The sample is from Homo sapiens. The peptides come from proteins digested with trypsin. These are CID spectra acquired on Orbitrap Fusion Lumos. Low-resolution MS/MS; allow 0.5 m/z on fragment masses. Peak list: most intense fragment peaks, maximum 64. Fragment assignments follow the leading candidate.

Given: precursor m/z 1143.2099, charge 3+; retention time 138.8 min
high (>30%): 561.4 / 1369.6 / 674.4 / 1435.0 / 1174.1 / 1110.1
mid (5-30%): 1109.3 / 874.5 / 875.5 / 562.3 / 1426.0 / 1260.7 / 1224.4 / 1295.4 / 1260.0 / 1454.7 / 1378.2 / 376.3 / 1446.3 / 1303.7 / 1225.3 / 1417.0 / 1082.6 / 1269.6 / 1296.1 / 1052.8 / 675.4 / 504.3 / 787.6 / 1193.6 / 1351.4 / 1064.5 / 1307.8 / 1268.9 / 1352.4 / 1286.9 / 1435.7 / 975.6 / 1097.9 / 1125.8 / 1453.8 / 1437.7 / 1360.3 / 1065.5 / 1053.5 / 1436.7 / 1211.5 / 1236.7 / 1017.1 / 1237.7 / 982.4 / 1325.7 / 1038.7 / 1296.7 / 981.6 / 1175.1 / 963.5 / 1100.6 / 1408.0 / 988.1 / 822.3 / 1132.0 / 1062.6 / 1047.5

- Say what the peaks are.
  y1 +K(tmt) 376.3
y2 +Q 504.3
y3 +G 561.4
y4 +L 674.4
y5 +L 787.6
y6 +S 874.5
y7 +T 975.6
y8 +S 1062.6
y10 +SS 1236.7
y16^2 988.1
y17^2 +E 1052.8
y18^2 +L 1109.3
y20^2 +TE 1224.4
y22^2 +AA 1295.4
b10 981.6
b11 +T 1082.6
b12 +E 1211.5
b14 +LE 1453.8
b10-H2O 963.5
b12-H2O 1193.6
b14-H2O 1435.7
a13 1296.7
y3+i 562.3
y4+i 675.4
y10+i 1237.7
b14-H2O+i 1436.7

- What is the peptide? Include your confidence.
  * FAGYVTSIAATELEDDDDDYSSSTSLLGQK(tmt) [0.99]